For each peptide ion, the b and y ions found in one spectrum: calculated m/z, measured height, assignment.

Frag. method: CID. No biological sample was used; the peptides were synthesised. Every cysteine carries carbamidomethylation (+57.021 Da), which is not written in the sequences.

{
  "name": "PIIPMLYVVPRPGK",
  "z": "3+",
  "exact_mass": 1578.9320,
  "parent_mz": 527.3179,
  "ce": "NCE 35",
  "ms2": [[204.1343, 2, "y2"], [211.1441, 175, "b2"], [229.1477, 9, "y4++"], [277.6741, 54, "y5++"], [301.1870, 18, "y3"], [324.2282, 100, "b3"], [327.2083, 134, "y6++"], [376.7425, 38, "y7++"], [421.2809, 12, "b4"], [457.2881, 34, "y4"], [458.2742, 71, "y8++"], [514.8162, 36, "y9++"], [552.3214, 35, "b5"], [554.3409, 726, "y5"], [580.3364, 16, "y10++"], [628.8629, 547, "y11++"], [640.3834, 26, "b11++"], [653.4093, 200, "y6"], [665.4055, 203, "b6"], [685.4048, 999, "y12++"], [688.9098, 5, "b12++"], [717.4205, 27, "b13++"], [741.9469, 101, "y13++"], [752.4777, 129, "y7"], [828.4688, 283, "b7"], [915.5411, 40, "y8"], [927.5372, 155, "b8"], [1026.6056, 12, "b9"], [1028.6251, 11, "y9"], [1123.6584, 1, "b10"], [1159.6656, 1, "y10"], [1256.7184, 1, "y11"]]
}

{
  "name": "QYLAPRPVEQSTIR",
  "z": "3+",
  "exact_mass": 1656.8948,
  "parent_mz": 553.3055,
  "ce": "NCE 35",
  "ms2": [[175.1190, 3, "y1"], [195.1290, 1, "y3++"], [288.2030, 4, "y2"], [292.1292, 18, "b2"], [302.6743, 6, "y5++"], [365.2057, 2, "b6++"], [367.1956, 3, "y6++"], [389.2507, 68, "y3"], [405.2133, 19, "b3"], [465.2562, 8, "y8++"], [476.2504, 34, "b4"], [476.2827, 34, "y4"], [527.7877, 3, "b9++"], [543.3067, 24, "y9++"], [591.8170, 999, "b10++"], [591.8331, 999, "y10++"], [604.3413, 26, "y5"], [627.3517, 301, "y11++"], [635.3329, 12, "b11++"], [683.8937, 321, "y12++"], [685.8568, 5, "b12++"], [729.4042, 3, "b6"], [733.3839, 13, "y6"], [742.3988, 5, "b13++"], [765.4254, 21, "y13++"], [925.5254, 1, "b8"], [929.5051, 9, "y8"]]
}

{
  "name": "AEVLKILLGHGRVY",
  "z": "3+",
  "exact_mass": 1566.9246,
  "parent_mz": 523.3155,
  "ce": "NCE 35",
  "ms2": [[182.0812, 29, "y1"], [201.0870, 149, "b2"], [219.1290, 2, "y3++"], [271.1708, 2, "b5++"], [281.1496, 7, "y2"], [300.1554, 87, "b3"], [316.1692, 134, "y5++"], [327.7129, 56, "b6++"], [344.6799, 111, "y6++"], [384.2549, 9, "b7++"], [401.2219, 66, "y7++"], [413.2395, 25, "b4"], [437.2507, 21, "y3"], [457.7640, 91, "y8++"], [469.3077, 151, "b9++"], [494.2722, 314, "y4"], [514.3060, 123, "y9++"], [537.8372, 33, "b10++"], [541.3344, 8, "b5"], [566.3478, 10, "b11++"], [578.3535, 284, "y10++"], [631.3311, 89, "y5"], [634.8955, 355, "y11++"], [644.3984, 62, "b12++"], [654.4185, 80, "b6"], [684.4297, 999, "y12++"], [688.3525, 235, "y6"], [693.9326, 78, "b13++"], [748.9510, 36, "y13++"], [767.5026, 73, "b7"], [801.4366, 75, "y7"], [880.5866, 33, "b8"], [914.5207, 58, "y8"], [937.6081, 51, "b9"], [1027.6047, 28, "y9"], [1155.6997, 2, "y10"]]
}

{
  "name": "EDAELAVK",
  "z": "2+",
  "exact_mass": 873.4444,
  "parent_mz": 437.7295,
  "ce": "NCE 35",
  "ms2": [[147.1128, 374, "y1"], [245.0768, 26, "b2"], [246.1812, 444, "y2"], [280.1761, 7, "y5++"], [315.6947, 74, "y6++"], [316.1139, 74, "b3"], [317.2183, 999, "y3"], [373.2082, 5, "y7++"], [430.3024, 841, "y4"], [445.1565, 2, "b4"], [558.2406, 5, "b5"], [559.3450, 162, "y5"], [629.2777, 7, "b6"], [630.3821, 100, "y6"], [728.3461, 21, "b7"], [745.4091, 1, "y7"]]
}

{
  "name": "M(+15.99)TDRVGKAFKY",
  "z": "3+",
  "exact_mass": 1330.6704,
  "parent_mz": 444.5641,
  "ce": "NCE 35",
  "ms2": [[182.0812, 297, "y1"], [249.0903, 111, "b2"], [260.6129, 25, "b4++"], [264.6445, 52, "y4++"], [310.1471, 68, "b5++"], [310.1761, 68, "y2"], [328.6920, 29, "y5++"], [338.6578, 34, "b6++"], [357.2027, 60, "y6++"], [364.1173, 84, "b3"], [402.7053, 292, "b7++"], [406.7369, 24, "y7++"], [438.2238, 47, "b8++"], [457.2445, 90, "y3"], [484.7874, 599, "y8++"], [511.7580, 102, "b9++"], [520.2184, 84, "b4"], [528.2817, 278, "y4"], [542.3009, 429, "y9++"], [575.8055, 999, "b10++"], [592.8248, 217, "y10++"], [619.2868, 47, "b5"], [656.3766, 29, "y5"], [676.3083, 57, "b6"], [713.3981, 35, "y6"], [804.4033, 38, "b7"], [812.4665, 6, "y7"], [875.4404, 36, "b8"], [1022.5088, 39, "b9"]]
}

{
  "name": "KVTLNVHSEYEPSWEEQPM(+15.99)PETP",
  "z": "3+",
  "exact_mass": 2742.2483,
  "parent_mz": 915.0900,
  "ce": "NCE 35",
  "ms2": [[328.2105, 68, "b6++"], [329.2183, 16, "b3"], [346.1609, 1, "y3"], [440.2560, 20, "b8++"], [442.3024, 18, "b4"], [443.2137, 73, "y4"], [556.3453, 17, "b5"], [586.3090, 79, "b10++"], [590.2490, 11, "y5"], [650.8303, 295, "b11++"], [655.4138, 30, "b6"], [687.3018, 175, "y6"], [699.3566, 50, "b12++"], [742.8726, 48, "b13++"], [792.4727, 110, "b7"], [815.3604, 107, "y7"], [835.9123, 315, "b14++"], [879.5047, 234, "b8"], [900.4336, 138, "b15++"], [944.4030, 48, "y8"], [964.9549, 152, "b16++"], [1008.5472, 42, "b9"], [1028.9841, 725, "b17++"], [1073.4456, 112, "y9"], [1077.5105, 40, "b18++"], [1094.4624, 30, "y18++"], [1151.0282, 999, "b19++"], [1151.4839, 999, "y19++"], [1171.6106, 39, "b10"], [1199.5547, 28, "b20++"], [1258.5498, 10, "y21++"], [1259.5249, 19, "y10"], [1264.0759, 269, "b21++"], [1300.6532, 55, "b11"], [1308.0840, 33, "y22++"], [1314.5997, 697, "b22++"], [1346.5569, 8, "y11"], [1397.7059, 10, "b12"], [1443.6096, 86, "y12"], [1484.7380, 3, "b13"], [1572.6522, 14, "y13"], [1735.7156, 3, "y14"], [1799.8599, 2, "b15"]]
}

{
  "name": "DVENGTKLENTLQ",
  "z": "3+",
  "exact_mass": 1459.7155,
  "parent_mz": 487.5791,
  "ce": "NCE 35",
  "ms2": [[147.0764, 39, "y1"], [215.1026, 4, "b2"], [260.1605, 47, "y2"], [344.1452, 9, "b3"], [361.2082, 2, "y3"], [372.6798, 38, "b7++"], [423.2400, 37, "y7++"], [429.2218, 50, "b8++"], [458.1881, 39, "b4"], [475.2511, 999, "y4"], [493.7431, 267, "b9++"], [502.2746, 6, "y9++"], [515.2096, 7, "b5"], [550.7646, 8, "b10++"], [559.2960, 6, "y10++"], [601.2884, 127, "b11++"], [604.2937, 296, "y5"], [616.2573, 18, "b6"], [657.8304, 443, "b12++"], [673.3515, 16, "y12++"], [717.3777, 10, "y6"], [744.3522, 2, "b7"], [845.4727, 1, "y7"], [857.4363, 3, "b8"], [946.5204, 1, "y8"], [986.4789, 9, "b9"], [1003.5419, 1, "y9"], [1100.5219, 1, "b10"], [1201.5696, 1, "b11"]]
}

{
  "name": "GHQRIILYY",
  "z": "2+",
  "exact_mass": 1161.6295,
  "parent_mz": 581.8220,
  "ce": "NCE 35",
  "ms2": [[182.0812, 14, "y1"], [195.0876, 19, "b2"], [240.1273, 1, "b4++"], [296.6693, 8, "b5++"], [323.1462, 5, "b3"], [345.1445, 180, "y2"], [353.2114, 43, "b6++"], [409.7534, 228, "b7++"], [420.7525, 16, "y6++"], [458.2286, 40, "y3"], [479.2473, 18, "b4"], [484.7818, 1, "y7++"], [491.2851, 999, "b8++"], [571.3126, 10, "y4"], [592.3314, 29, "b5"], [684.3967, 3, "y5"], [705.4155, 185, "b6"], [818.4995, 303, "b7"], [840.4978, 16, "y6"], [968.5564, 54, "y7"], [981.5629, 49, "b8"]]
}